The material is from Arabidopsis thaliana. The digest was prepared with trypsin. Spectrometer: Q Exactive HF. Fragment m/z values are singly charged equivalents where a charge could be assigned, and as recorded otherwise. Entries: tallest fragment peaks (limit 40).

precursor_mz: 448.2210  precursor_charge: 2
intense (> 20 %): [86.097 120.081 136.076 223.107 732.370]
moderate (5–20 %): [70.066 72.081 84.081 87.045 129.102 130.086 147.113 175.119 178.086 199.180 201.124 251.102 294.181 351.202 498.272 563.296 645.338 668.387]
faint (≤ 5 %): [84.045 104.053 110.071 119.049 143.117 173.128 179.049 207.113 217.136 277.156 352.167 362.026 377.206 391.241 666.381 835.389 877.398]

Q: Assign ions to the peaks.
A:
147.113,y1
294.181,y2
351.202,y3
498.272,y4
645.338,y5
732.370,y6
251.102,b2
129.102,y1-H2O
130.086,y1-NH3
277.156,y2-NH3
223.107,a2
352.167,int FFG
84.081,imm K-NH3
120.081,imm F
136.076,imm Y

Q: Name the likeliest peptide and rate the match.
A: YSFFGFK, high, 99%

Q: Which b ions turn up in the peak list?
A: b2.